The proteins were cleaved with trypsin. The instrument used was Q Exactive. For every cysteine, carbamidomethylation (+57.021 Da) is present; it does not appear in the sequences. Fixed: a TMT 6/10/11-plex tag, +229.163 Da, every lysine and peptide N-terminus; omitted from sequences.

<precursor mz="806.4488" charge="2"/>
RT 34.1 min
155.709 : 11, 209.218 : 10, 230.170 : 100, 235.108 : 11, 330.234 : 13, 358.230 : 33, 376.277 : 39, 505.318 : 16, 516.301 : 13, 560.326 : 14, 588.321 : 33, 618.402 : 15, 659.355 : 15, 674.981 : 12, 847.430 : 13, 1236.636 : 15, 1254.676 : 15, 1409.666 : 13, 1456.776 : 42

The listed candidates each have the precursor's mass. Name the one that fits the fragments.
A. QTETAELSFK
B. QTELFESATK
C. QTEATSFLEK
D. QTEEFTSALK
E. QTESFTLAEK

C, which is QTEATSFLEK.

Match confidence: secure
Peak labels:
m/z 376.277: y1+
m/z 505.318: y2+
m/z 618.402: y3+
m/z 1254.676: y9+
m/z 358.230: b1+
m/z 588.321: b3+
m/z 659.355: b4+
m/z 847.430: b6+
m/z 1236.636: b9+
m/z 330.234: a1+
m/z 560.326: a3+
m/z 235.108: int(SF)
m/z 230.170: intact tag